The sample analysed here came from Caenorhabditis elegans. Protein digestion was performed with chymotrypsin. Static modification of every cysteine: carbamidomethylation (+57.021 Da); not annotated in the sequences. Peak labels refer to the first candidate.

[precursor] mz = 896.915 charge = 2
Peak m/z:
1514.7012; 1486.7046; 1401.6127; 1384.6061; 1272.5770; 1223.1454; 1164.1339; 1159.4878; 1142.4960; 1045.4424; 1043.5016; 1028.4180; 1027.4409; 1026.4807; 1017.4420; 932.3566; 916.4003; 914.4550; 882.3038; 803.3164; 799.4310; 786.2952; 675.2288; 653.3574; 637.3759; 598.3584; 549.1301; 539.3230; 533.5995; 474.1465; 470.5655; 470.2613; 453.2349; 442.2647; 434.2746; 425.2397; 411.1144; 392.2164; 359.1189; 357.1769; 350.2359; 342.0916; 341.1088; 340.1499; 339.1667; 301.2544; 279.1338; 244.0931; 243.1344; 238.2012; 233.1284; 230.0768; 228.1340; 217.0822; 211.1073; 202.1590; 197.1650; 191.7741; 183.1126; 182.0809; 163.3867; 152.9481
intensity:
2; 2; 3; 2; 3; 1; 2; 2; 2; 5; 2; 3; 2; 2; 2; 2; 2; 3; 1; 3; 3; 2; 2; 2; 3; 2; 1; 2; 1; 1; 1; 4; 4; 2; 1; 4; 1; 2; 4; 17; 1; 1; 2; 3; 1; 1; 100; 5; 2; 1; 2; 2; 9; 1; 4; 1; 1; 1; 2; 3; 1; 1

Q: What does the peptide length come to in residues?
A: Number of residues: 15.

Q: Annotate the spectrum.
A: y1 = 182.0809, y2 = 279.1338, y3 = 392.2164, b2 = 228.1340, b3 = 357.1769, b4 = 470.2613, b5 = 598.3584, b7 = 799.4310, b8 = 914.4550, b9 = 1043.5016, b11 = 1272.5770, b12 = 1401.6127, b13 = 1514.7012, b2-NH3 = 211.1073, b3-H2O = 339.1667, b3-NH3 = 340.1499, b4-NH3 = 453.2349, b9-NH3 = 1026.4807, a4 = 442.2647, a13 = 1486.7046, internal ND = 230.0768, internal EL = 243.1344, internal NE = 244.0931, internal NDE-H2O = 341.1088, internal NDE = 359.1189, internal DEND = 474.1465

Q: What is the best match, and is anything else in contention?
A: LNELKSNDENDELPY
Conf.: 99%

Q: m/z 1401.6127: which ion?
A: m/z 1401.6127 = b12; the first 12 residues (LNELKSNDENDE), charge 1+.

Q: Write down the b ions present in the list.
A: b2, b3, b4, b5, b7, b8, b9, b11, b12 and b13.